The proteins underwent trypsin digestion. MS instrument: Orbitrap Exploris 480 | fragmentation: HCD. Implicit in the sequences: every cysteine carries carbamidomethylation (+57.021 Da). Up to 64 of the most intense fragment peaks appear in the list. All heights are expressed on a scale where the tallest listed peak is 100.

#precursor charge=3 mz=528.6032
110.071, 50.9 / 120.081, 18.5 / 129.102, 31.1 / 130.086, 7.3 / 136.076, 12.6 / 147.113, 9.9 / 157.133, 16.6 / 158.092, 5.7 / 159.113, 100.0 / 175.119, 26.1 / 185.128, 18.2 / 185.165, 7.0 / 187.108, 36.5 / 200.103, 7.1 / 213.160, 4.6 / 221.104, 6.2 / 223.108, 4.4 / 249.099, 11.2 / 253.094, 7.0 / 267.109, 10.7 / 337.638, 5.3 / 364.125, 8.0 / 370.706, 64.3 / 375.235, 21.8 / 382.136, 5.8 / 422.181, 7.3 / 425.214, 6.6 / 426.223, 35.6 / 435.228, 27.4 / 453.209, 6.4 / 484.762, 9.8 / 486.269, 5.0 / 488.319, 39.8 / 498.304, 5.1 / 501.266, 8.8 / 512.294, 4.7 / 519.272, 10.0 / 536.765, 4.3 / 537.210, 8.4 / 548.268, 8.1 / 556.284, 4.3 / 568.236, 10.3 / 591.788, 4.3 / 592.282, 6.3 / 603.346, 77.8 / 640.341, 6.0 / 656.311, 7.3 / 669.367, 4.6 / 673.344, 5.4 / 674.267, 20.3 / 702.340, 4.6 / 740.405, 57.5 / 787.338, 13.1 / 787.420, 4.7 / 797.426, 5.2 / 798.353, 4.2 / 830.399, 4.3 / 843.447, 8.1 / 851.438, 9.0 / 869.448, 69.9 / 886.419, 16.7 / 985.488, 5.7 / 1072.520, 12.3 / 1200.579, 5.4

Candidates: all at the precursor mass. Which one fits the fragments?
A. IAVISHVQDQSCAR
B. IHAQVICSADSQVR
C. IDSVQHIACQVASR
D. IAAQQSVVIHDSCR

The answer is D.

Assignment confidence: very strong
Peak annotations:
mz,ion
110.071,imm(H)
157.133,a2
158.092,y1-17
175.119,y1
185.128,b2
337.638,y5^2
422.181,y3
536.765,y9^2
537.210,y4
591.788,y10-18^2
592.282,y10-17^2
656.311,y11-17^2
674.267,y5
886.419,y7
985.488,y8
1072.520,y9
1200.579,y10
Further peaks fit a co-eluting peptide: SVEHDISLR (2+), giving b2 187.108, y3 375.235, b4 453.209, y4 488.319, b5 568.236, y5 603.346, y6 740.405, y7 869.448